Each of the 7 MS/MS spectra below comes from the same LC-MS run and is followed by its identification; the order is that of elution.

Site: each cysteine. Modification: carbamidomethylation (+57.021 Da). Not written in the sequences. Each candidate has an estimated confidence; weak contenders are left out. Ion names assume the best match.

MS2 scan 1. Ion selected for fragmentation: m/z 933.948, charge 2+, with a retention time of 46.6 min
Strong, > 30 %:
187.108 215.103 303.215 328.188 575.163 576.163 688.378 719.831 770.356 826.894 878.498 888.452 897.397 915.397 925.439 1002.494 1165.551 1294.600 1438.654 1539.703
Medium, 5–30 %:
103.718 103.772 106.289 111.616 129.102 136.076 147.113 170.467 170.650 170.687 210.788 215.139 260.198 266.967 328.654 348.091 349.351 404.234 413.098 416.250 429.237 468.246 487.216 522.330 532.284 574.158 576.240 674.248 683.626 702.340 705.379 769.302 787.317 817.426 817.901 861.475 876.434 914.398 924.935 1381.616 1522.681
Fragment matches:
129.102,y1-H2O
136.076,imm Y
147.113,y1
187.108,a2
215.103,b2
215.139,IT internal
303.215,y2
328.188,b3
429.237,b4
468.246,b5-H2O
532.284,y4
688.378,y6
702.340,b7
719.831,y13^2
770.356,y14^2
817.426,y7
817.901,y15-H2O^2
826.894,y15^2
876.434,y16^2
888.452,y8
924.935,precursor-H2O^2
925.439,precursor-NH3^2
1002.494,y9
1165.551,y10
1294.600,y11
1381.616,y12
1438.654,y13
1522.681,y14-NH3
1539.703,y14
Top hit: DVITGSEYNAEGVNDRK, 0.99
Matched intensity: 62% | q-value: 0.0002 | Order not fixed by the main ion series: G12-V13, N14-D15

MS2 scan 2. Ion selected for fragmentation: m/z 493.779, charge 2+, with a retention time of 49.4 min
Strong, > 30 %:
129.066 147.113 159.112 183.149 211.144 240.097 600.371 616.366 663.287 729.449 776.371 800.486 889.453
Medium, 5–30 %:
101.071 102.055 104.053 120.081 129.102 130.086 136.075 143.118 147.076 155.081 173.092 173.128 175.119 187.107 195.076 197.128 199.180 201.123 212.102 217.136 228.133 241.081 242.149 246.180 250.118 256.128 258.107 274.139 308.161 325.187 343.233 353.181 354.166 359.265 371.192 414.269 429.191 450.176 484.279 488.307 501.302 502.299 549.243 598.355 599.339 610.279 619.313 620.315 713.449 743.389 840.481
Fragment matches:
101.071,imm Q
102.055,a1
129.102,y1-H2O
130.086,y1-NH3
147.113,y1
240.097,b2-H2O
241.081,b2-NH3
246.180,y2
258.107,b2
353.181,b3-H2O
354.166,b3-NH3
359.265,y3
371.192,b3
484.279,LQEL internal
488.307,y4
598.355,y5-H2O
599.339,y5-NH3
610.279,b5-H2O
616.366,y5
729.449,y6
840.481,y7-NH3
Top hit: EQLQELVK, 0.99
Matched intensity: 34% | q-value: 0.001 | Source protein: isopentenyl-diphosphate Delta-isomerase (AXG93_745s1210, A0A176VQY4) | Location: 287-294 | Organism: Marchantia polymorpha | Order not fixed by the main ion series: E1-Q2

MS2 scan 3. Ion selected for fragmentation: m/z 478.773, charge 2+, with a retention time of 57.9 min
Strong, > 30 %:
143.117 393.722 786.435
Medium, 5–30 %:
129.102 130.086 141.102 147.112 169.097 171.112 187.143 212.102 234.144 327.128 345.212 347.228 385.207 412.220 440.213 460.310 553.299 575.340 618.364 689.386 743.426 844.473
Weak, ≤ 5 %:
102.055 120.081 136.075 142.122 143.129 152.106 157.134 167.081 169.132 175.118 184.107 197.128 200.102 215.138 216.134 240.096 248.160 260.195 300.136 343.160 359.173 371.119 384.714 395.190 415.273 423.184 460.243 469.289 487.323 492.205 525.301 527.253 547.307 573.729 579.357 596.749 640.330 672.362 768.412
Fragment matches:
129.102,y1-H2O
130.086,y1-NH3
143.117,a2
147.112,y1
171.112,b2
184.107,PN-CO internal
212.102,PN internal
216.134,y2-H2O
234.144,y2
327.128,PND internal
343.160,NDI internal
347.228,y3
384.714,y7-H2O^2
385.207,y7-NH3^2
393.722,y7^2
440.213,IPND internal
460.310,y4
553.299,PNDIL internal
575.340,y5
640.330,PNDILS internal
672.362,y6-NH3
689.386,y6
768.412,y7-H2O
786.435,y7
Top hit: GIPNDILSK, 0.99
Matched intensity: 75% | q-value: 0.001 | Source protein: RNA helicase (AXG93_1130s1780, A0A176VG96) | Location: 1160-1168 | Organism: Marchantia polymorpha | Order not fixed by the main ion series: G1-I2

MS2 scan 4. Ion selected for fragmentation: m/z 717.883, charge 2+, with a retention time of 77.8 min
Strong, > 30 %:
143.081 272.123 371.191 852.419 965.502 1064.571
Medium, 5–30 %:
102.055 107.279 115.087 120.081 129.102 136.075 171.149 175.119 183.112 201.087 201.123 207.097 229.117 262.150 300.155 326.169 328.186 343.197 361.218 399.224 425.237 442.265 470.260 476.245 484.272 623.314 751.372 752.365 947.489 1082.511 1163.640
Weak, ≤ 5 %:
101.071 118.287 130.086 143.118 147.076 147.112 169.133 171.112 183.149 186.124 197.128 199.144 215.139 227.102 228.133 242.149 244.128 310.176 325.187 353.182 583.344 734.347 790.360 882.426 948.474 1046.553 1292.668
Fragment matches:
101.071,imm Q
102.055,imm E
115.087,a2
120.081,imm F
143.081,b2
171.149,VV-CO internal
175.119,y1
197.128,LT-H2O internal
199.144,VV internal
201.087,AE internal
201.123,EV-CO internal
215.139,LT internal
229.117,EV internal
244.128,a3
262.150,y2
272.123,b3
300.155,AEV internal
310.176,EVV-H2O internal
328.186,EVV internal
343.197,a4
353.182,b4-H2O
361.218,y3
371.191,b4
399.224,AEVV internal
442.265,a5
470.260,b5
476.245,y4
583.344,b6
623.314,y5
734.347,y6-NH3
751.372,y6
852.419,y7
947.489,y8-H2O
948.474,y8-NH3
965.502,y8
1046.553,y9-H2O
1064.571,y9
1163.640,y10
Top hit: AAEVVLTQFDVSR, 0.99
Matched intensity: 86% | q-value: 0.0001 | Order not fixed by the main ion series: none

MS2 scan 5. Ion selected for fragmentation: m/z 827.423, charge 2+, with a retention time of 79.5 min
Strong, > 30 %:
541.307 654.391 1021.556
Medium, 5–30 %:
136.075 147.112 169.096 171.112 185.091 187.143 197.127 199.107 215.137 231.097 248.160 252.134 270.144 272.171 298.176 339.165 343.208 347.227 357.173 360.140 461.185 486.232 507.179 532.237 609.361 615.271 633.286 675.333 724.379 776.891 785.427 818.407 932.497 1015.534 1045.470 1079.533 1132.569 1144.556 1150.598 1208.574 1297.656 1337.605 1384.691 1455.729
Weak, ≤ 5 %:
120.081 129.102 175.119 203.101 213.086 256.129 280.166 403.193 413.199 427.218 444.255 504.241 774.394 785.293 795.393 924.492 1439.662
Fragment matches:
120.081,imm F
129.102,y1-H2O
136.075,imm Y
147.112,y1
169.096,PA internal
171.112,a2
185.091,PS internal
199.107,b2
248.160,y2
252.134,b3-H2O
256.129,PAS internal
270.144,b3
280.166,PSI-H2O internal
298.176,PSI internal
339.165,b4-H2O
347.227,y3
357.173,b4
403.193,PASF internal
413.199,PSID internal
427.218,EPSI internal
486.232,b5-H2O
504.241,b5
532.237,PASFE internal
609.361,y5
615.271,b6-H2O
633.286,b6
675.333,PSIDYV internal
724.379,y6
776.891,y14^2
818.407,precursor-H2O^2
924.492,y8
1021.556,y9
1045.470,b10
1132.569,y10-H2O
1150.598,y10
1297.656,y11
1384.691,y12
1455.729,y13
Top hit: TPASFEPSIDYVVTK, 0.99
Matched intensity: 52% | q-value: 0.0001 | Order not fixed by the main ion series: S8-I9, Y11-V12

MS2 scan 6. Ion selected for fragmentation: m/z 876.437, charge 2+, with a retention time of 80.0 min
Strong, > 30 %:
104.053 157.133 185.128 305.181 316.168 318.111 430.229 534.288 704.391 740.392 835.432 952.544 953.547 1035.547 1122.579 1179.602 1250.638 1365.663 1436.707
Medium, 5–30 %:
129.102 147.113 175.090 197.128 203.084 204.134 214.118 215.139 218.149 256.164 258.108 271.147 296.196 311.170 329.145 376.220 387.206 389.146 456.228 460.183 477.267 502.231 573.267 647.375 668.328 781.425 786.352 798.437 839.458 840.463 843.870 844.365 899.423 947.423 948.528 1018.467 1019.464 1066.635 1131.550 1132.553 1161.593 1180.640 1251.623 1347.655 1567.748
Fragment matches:
104.053,imm M
129.102,y1-H2O
147.113,y1
157.133,a2
175.090,MA-CO internal
185.128,b2
203.084,MA internal
204.134,y2
258.108,ADA internal
305.181,y3
316.168,b3
318.111,MAD internal
376.220,y4
387.206,b4
389.146,MADA internal
477.267,y5
502.231,b5
534.288,y6
573.267,b6
647.375,y7
704.391,y8
835.432,y9
899.423,b10-H2O
1035.547,y11
1122.579,y12
1161.593,y13-H2O
1179.602,y13
1250.638,y14
1347.655,y15-H2O
1365.663,y15
1436.707,y16
1567.748,y17
Top hit: AIMADAGSSLMGIGTATGK, 0.99
Matched intensity: 62% | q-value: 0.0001 | Order not fixed by the main ion series: A1-I2, S9-L10

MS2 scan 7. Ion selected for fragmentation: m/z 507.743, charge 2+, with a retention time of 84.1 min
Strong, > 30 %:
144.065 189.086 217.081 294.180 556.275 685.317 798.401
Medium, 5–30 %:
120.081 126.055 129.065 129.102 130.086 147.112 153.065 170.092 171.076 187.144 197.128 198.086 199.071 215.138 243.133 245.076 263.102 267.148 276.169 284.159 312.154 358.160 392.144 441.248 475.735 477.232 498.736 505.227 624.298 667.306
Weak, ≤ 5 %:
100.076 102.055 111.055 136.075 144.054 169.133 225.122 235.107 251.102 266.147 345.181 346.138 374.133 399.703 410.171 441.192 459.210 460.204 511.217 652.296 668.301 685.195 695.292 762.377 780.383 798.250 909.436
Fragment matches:
102.055,imm E
120.081,imm F
129.102,y1-H2O
130.086,y1-NH3
147.112,y1
187.144,TL-CO internal
189.086,a2
197.128,TL-H2O internal
199.071,b2-H2O
215.138,TL internal
217.081,b2
225.122,LE-H2O internal
235.107,DF-CO internal
243.133,LE internal
245.076,ED internal
263.102,DF internal
276.169,y2-H2O
294.180,y2
312.154,b3-H2O
358.160,LED internal
374.133,EDF-H2O internal
392.144,EDF internal
399.703,y6^2
410.171,DFF internal
441.192,b4-H2O
441.248,y3
459.210,b4
498.736,precursor-H2O^2
505.227,LEDF internal
556.275,y4
667.306,y5-H2O
685.317,y5
780.383,y6-H2O
798.401,y6
Top hit: DTLEDFFK, 0.99
Matched intensity: 78% | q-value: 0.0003 | Order not fixed by the main ion series: D1-T2

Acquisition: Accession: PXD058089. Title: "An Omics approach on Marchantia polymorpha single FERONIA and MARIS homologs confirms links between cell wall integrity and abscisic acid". Sample from Marchantia polymorpha. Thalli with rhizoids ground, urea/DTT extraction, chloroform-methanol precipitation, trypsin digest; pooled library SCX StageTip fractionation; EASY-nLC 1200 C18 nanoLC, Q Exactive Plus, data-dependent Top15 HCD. The sample: run type: fraction series; material: thallus with rhizoids; pooled conditions: Tak-1, Tak-2, Mpfer-1, Mpmri-1; extract: strong cation exchange fractionation; fraction: SCX fraction 5. Digestion enzyme: trypsin. Instrument used: Q Exactive Plus. Fragmentation used: HCD.